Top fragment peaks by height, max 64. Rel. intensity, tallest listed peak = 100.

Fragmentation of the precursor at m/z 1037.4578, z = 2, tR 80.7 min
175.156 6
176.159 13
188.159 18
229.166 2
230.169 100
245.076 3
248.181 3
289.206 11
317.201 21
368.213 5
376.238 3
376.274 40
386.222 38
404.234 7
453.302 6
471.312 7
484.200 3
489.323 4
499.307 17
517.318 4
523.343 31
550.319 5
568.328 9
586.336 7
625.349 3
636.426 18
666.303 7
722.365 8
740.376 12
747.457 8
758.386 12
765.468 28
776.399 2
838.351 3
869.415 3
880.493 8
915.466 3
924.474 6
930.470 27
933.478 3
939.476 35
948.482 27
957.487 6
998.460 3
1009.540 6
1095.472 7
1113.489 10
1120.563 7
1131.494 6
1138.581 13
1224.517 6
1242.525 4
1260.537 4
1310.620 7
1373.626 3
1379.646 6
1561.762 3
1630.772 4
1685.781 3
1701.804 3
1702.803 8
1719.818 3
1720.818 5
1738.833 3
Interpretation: [TMT6plex]-SS[Phospho]LS[Phospho]GDEEDELFK[TMT6plex] [0.98]
Modified residues: a TMT 6/10/11-plex tag on the N-terminus, phosphorylation on S2, phosphorylation on S4 and a TMT 6/10/11-plex tag on K13 | Molecular formula: C77[13C]8H136N16[15N]2O37P2 | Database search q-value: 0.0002 | Protein: FK506-binding protein 15 (FKBP15, Q5T1M5) | Location: 1161-1173 | Species: Homo sapiens | Neutral mass: 2072.901 Da | Order not shown by the fragments: L3-S4, G5-D6
What each peak is:
175.156 6 ?
176.159 13 ?
188.159 18 ?
229.166 2 ?
230.169 100 whole tag
245.076 3 ?
248.181 3 ?
289.206 11 a(1)
317.201 21 b(1)
368.213 5 ?
376.238 3 ?
376.274 40 y(1)
386.222 38 b(2)-H3PO4
404.234 7 ?
453.302 6 ?
471.312 7 ?
484.200 3 b(2)
489.323 4 ?
499.307 17 b(3)-H3PO4
517.318 4 ?
523.343 31 y(2)
550.319 5 ?
568.328 9 ?
586.336 7 ?
625.349 3 ?
636.426 18 y(3)
666.303 7 b(4)-H3PO4
722.365 8 ?
740.376 12 ?
747.457 8 y(4)-H2O
758.386 12 ?
765.468 28 y(4)
776.399 2 ?
838.351 3 b(6)-H3PO4
869.415 3 ?
880.493 8 y(5)
915.466 3 ?
924.474 6 ?
930.470 27 ?
933.478 3 ?
939.476 35 ?
948.482 27 ?
957.487 6 ?
998.460 3 ?
1009.540 6 y(6)
1095.472 7 ?
1113.489 10 ?
1120.563 7 y(7)-H2O
1131.494 6 ?
1138.581 13 y(7)
1224.517 6 ?
1242.525 4 ?
1260.537 4 ?
1310.620 7 y(9)
1373.626 3 ?
1379.646 6 y(10)-H3PO4
1561.762 3 ?
1630.772 4 ?
1685.781 3 ?
1701.804 3 ?
1702.803 8 ?
1719.818 3 ?
1720.818 5 ?
1738.833 3 ?

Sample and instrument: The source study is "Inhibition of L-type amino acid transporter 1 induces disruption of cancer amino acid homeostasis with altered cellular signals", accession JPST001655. Taxon: Homo sapiens. Sample conditions: material: biliary tract cancer cells; strain: KKU-100; time: 30 min; extract: Fe(III)-IMAC phosphopeptide enrichment. For digestion, trypsin was used. Instrument of acquisition: Q Exactive.